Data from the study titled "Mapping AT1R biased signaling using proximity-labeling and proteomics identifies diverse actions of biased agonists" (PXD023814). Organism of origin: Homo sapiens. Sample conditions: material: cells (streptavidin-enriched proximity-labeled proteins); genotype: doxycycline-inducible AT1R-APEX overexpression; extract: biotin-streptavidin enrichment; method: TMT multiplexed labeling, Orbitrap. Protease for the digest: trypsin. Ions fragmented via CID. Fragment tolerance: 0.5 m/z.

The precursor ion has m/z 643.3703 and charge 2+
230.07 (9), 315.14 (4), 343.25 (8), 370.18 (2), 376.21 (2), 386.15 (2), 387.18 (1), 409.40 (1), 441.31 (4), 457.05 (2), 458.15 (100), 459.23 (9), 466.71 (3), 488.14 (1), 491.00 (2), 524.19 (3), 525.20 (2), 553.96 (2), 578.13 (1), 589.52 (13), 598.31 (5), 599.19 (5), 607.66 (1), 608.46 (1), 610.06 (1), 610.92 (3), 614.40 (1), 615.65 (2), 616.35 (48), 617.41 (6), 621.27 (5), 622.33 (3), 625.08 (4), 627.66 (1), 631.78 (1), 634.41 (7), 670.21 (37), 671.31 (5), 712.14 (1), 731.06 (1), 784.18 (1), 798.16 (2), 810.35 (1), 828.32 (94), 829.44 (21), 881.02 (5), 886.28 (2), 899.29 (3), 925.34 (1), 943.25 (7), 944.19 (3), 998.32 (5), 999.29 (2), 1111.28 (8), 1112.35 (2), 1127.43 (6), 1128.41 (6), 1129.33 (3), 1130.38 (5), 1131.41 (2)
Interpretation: [TMT6plex]-IDPDQTVIR, 0.99
Modified residues: a TMT 6/10/11-plex tag on the N-terminus
Formula: C53[13C]4H97N14[15N]O18
Precursor mass error: +1.5 ppm
Share of listed intensity explained: 78%
Ions assigned:
- b2, 458.15
- y7, 828.32
- y5, 616.35
- b4, 670.21
- y7 13C, 829.44
- b2 13C, 459.23
- b1, 343.25
- b8, 1111.28
- parent-H2O++, 634.41
- y8, 943.25
- y5 13C, 617.41
- b7, 998.32
- b4 13C, 671.31
- y5-NH3, 599.19
- y5-H2O, 598.31
- a1, 315.14
- b6, 899.29
- y8 13C, 944.19
- b8 13C, 1112.35
- b7 13C, 999.29